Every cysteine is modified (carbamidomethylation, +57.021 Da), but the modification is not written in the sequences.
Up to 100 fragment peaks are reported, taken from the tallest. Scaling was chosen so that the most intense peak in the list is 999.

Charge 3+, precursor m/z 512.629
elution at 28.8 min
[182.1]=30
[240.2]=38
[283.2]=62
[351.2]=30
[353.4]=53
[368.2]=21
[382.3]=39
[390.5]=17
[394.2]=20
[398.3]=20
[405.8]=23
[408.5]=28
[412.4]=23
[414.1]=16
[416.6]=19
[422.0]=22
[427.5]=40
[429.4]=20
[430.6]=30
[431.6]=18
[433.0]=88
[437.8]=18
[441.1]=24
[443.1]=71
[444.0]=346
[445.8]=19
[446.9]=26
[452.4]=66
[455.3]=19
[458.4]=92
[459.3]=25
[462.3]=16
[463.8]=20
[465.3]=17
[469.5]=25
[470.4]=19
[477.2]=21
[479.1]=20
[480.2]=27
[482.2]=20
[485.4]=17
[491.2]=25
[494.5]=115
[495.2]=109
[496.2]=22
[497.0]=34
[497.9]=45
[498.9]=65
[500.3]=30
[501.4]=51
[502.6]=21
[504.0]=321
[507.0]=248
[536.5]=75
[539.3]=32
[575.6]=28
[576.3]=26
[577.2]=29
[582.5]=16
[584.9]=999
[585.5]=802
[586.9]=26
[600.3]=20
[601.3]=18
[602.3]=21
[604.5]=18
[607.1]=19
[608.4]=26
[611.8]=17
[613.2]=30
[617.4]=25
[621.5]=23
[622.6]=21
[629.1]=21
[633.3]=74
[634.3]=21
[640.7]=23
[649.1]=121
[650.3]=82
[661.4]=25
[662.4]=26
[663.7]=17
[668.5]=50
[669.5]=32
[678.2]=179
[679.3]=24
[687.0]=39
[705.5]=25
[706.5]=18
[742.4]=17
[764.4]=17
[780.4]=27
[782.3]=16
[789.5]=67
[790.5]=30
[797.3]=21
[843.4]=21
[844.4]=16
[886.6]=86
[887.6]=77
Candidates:
1) (pyro)-QQKPGQPPKRLIY: 0.99
Bond coverage: 5 of 12; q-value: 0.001; Precursor neutral mass: 1534.865 Da; Order taken from the database: Q1-Q2, P4-Q6, P8-I12
Annotation:
- y1+, 182.1
- b2+, 240.2
- b3+, 368.2
- y11+++, 433.0
- y7++, 444.0
- p-H2O+++, 507.0
- y10++, 584.9
- y11++, 649.1
- b12++, 678.2
- y6+, 789.5
- y6+ 13C, 790.5
- y7+, 886.6

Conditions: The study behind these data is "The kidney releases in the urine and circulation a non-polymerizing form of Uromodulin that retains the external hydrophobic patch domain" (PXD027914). Organism(s): Homo sapiens. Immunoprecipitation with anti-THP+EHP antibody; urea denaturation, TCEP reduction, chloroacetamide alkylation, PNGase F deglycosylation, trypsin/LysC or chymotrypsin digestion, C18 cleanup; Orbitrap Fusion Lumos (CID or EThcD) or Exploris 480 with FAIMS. Experimental condition: method: Orbitrap Fusion Lumos, chymotrypsin digest, CID. Proteins were subjected to digestion with chymotrypsin. The spectra were recorded with CID fragmentation. Expect fragment mass errors of up to 0.5 m/z.